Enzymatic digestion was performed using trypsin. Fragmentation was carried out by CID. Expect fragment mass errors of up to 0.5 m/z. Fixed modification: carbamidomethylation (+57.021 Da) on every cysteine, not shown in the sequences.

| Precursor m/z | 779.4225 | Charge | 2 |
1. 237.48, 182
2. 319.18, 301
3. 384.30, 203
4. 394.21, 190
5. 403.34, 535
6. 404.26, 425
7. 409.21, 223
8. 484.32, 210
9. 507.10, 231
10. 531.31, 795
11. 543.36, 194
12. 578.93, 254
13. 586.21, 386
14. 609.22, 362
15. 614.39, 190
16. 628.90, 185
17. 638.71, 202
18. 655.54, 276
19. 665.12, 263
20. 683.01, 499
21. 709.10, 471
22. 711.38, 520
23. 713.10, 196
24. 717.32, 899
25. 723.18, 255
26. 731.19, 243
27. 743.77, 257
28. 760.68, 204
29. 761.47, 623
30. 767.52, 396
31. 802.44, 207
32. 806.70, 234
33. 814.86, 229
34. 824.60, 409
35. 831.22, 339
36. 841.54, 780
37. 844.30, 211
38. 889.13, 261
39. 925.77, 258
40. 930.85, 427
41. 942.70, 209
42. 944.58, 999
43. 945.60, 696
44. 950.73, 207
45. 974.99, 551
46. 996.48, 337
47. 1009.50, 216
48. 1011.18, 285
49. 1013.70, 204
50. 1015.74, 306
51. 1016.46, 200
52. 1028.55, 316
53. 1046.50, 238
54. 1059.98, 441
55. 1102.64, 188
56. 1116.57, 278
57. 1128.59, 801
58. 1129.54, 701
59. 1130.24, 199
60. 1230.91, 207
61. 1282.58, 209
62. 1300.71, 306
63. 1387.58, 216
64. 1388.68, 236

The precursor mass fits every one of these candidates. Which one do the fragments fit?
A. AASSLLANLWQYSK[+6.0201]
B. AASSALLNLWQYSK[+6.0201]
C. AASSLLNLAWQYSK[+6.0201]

The answer is AASSLLANLWQYSK[+6.0201], option A.

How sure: firm, 99%
What each peak is:
403.34	y3
531.31	y4
543.36	b6
614.39	b7
665.12	y11^2
711.38	b8-NH3
717.32	y5
841.54	b9
944.58	y7
945.60	y7+i
1015.74	y8
1128.59	y9
1129.54	y9+i
1300.71	b12-H2O
1388.68	b13-NH3